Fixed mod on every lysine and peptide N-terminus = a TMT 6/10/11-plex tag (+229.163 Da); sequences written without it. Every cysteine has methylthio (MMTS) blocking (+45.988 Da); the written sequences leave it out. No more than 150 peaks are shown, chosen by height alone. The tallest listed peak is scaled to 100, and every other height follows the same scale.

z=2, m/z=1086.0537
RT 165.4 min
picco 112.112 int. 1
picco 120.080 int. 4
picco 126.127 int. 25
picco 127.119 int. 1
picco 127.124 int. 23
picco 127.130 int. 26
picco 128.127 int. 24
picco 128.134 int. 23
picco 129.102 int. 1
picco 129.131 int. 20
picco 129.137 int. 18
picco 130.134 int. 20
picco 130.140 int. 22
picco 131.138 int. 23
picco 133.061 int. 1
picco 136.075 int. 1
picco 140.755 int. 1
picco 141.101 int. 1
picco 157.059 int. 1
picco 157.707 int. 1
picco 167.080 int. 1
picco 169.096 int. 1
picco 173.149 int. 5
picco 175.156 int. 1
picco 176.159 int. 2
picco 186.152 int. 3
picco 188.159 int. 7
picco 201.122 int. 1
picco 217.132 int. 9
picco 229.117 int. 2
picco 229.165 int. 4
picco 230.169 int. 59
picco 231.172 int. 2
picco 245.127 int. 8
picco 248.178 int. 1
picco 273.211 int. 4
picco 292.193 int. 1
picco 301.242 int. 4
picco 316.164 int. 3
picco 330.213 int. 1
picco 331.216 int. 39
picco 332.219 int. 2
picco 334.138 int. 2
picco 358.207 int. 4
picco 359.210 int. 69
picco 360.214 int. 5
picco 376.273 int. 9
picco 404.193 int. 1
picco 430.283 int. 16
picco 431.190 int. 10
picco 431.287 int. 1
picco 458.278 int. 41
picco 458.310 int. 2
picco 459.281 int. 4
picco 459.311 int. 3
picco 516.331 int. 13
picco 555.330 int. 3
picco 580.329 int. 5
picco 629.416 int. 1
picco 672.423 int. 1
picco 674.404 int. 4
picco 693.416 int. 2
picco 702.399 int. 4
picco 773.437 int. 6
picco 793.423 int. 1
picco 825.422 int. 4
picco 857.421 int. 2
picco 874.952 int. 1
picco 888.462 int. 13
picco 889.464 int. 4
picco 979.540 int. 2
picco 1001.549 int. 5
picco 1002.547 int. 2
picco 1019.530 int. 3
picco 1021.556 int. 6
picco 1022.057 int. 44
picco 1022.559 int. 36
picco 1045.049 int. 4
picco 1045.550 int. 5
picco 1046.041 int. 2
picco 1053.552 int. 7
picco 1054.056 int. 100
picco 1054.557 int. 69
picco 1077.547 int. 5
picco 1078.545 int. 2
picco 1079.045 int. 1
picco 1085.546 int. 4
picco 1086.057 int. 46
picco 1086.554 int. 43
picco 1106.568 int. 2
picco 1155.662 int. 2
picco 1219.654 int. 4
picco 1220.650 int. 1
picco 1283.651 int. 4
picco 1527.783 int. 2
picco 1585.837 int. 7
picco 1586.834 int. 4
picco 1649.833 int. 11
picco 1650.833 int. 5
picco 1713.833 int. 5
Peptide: EVPFADLSNM(ox)EIGM(ox)K
Estimated confidence: very strong, 99%
Calculated monoisotopic mass: 2170.1056 Da
Precursor mass error: -5.9 ppm
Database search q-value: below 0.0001
Measured neutral mass: 2170.093 Da
Order not shown by the fragments: S8-E11, G13-M14
Labelled peaks: 1054.056 is parent-CH4SO++; 359.210 is b1; 1054.557 is parent-CH4SO++ isotope; 230.169 is cleaved tag; 1086.057 is parent++; 1086.554 is parent++ isotope; 458.278 is b2; 331.216 is a1; 127.130 is tag reporter; 126.127 is tag reporter; 128.127 is tag reporter; 127.124 is tag reporter; 128.134 is tag reporter; 131.138 is tag reporter; 130.140 is tag reporter; 129.131 is tag reporter; 130.134 is tag reporter; 129.137 is tag reporter; 430.283 is a2; 888.462 is b6; 516.331 is y3-CH4SO; 1649.833 is y13-CH4SO; 431.190 is internal PFAD; 376.273 is y1; 773.437 is b5; 580.329 is y3; 1077.547 is parent-NH3++; 360.214 is b1 isotope; 1650.833 is y13-CH4SO isotope; 1001.549 is b7; 1713.833 is y13; 674.404 is a4; 120.080 is immonium F; 702.399 is b4; 825.422 is y13-CH4SO++; 459.281 is b2 isotope; 889.464 is b6 isotope; 1283.651 is y9; 1219.654 is y9-CH4SO; 316.164 is internal PFA; 555.330 is b3; 459.311 is y2-CH4SO; 1019.530 is y7-CH4SO; 334.138 is internal FAD; 1106.568 is y8-CH4SO; 693.416 is y4; 857.421 is y13++; 1527.783 is b12-CH4SO; 231.172 is cleaved tag isotope; 332.219 is a1 isotope; 1002.547 is b7 isotope; 629.416 is y4-CH4SO; 1220.650 is y9-CH4SO isotope; 431.287 is a2 isotope; 127.119 is tag reporter

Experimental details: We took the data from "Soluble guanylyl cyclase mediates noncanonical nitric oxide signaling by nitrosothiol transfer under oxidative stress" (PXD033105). The study covers Mus musculus and Rattus norvegicus. The protein sample was treated with trypsin for digestion. Tandem mass spectra were obtained on Q Exactive HF.